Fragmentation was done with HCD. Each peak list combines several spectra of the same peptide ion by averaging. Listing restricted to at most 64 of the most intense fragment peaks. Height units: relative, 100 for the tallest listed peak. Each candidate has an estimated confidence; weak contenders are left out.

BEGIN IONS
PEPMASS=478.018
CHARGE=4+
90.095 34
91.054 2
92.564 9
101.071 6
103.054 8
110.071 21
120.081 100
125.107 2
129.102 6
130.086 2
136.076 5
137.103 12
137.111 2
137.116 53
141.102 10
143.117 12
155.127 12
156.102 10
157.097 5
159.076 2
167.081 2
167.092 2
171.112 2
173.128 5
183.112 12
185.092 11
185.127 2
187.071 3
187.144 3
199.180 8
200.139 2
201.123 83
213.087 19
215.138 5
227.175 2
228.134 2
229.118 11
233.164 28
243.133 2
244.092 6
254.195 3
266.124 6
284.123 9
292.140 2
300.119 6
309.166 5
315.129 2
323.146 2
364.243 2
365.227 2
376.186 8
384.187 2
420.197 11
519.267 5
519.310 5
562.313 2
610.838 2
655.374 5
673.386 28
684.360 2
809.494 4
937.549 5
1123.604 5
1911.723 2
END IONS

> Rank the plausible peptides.
  DIFLLSPDAGAK(+8)PGHQVK(+8) | 99%

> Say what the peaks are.
imm. Q 101.071 | imm. H 110.071 | imm. F 120.081 | y1-H2O 137.116 | y1 155.127 | int. SP-CO 157.097 | int. DA-CO 159.076 | int. SP-H2O 167.081 | int. SP 185.092 | int. DA 187.071 | int. LL-CO 199.180 | int. QV-CO 200.139 | a2 201.123 | int. PD 213.087 | int. LL 227.175 | int. QV 228.134 | b2 229.118 | int. DAG 244.092 | y2 254.195 | int. HQ 266.124 | int. PDA 284.123 | int. PGH 292.140 | int. SPD 300.119 | int. DAGA 315.129 | int. GHQ 323.146 | y3-H2O 364.243 | y3-NH3 365.227 | b3 376.186 | int. PGHQ 420.197 | int. PGHQV 519.267 | y4 519.310 | y11++ 562.313 | y12++ 610.838 | y6 673.386 | y7 809.494 | y9 937.549

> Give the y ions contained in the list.
y1, y2, y4, y6, y7, y9, y11 and y12.

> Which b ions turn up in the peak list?
b2 and b3.

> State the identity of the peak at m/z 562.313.
The signal at m/z 562.313 corresponds to y11++, namely the last 11 residues (DAGAKPGHQVK), charge 2+.